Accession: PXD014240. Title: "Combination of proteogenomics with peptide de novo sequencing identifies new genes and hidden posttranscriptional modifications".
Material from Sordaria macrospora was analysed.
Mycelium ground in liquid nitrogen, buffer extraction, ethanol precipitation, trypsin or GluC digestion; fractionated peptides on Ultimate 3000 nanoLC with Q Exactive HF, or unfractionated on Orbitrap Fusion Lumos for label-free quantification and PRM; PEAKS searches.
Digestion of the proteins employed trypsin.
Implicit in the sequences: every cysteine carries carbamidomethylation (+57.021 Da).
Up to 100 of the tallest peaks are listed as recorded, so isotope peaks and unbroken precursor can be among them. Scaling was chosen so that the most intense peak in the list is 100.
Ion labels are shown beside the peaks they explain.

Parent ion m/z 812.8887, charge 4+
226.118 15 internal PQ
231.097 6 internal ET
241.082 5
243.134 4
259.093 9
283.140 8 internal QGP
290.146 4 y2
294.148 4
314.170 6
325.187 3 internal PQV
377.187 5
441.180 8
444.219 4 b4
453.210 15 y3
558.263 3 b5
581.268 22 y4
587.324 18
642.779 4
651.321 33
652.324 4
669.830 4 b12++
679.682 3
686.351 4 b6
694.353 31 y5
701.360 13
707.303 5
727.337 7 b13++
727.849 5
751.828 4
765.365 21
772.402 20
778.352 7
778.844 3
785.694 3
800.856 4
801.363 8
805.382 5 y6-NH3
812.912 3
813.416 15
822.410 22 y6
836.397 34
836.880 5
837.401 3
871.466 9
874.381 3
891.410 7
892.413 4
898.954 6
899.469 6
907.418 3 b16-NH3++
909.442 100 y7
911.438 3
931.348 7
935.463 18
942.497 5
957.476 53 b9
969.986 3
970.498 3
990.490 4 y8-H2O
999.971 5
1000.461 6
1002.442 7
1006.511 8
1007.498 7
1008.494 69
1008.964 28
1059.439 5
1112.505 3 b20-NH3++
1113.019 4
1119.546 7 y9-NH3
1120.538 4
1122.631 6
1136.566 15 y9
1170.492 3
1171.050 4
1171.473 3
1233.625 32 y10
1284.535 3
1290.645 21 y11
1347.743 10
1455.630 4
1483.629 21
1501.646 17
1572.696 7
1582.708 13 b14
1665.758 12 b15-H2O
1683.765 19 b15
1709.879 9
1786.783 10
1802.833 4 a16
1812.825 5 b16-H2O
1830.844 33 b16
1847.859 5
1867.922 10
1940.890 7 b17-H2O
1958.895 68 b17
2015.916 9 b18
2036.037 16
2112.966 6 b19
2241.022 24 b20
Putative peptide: RASENKVGDPFHDETFQGPQVSQLQYDR
Estimated confidence: 99%
Elemental formula: C140H210N42O48 | Monoisotopic mass: 3247.5283 Da | Precursor mass error: -0.8 ppm | Explained intensity: 50% | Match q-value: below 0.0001
Apparently also in the isolation window: EEYEDHQKELEAVANPIM(ox)M(ox)K/3 at m/z 812.71, with b2 259.09, y2 294.15, y3 441.18, y5 651.32, y6 765.37, y7 836.40, b7 931.35, y8 935.46, y9 1006.51, b8 1059.44, b12 1501.65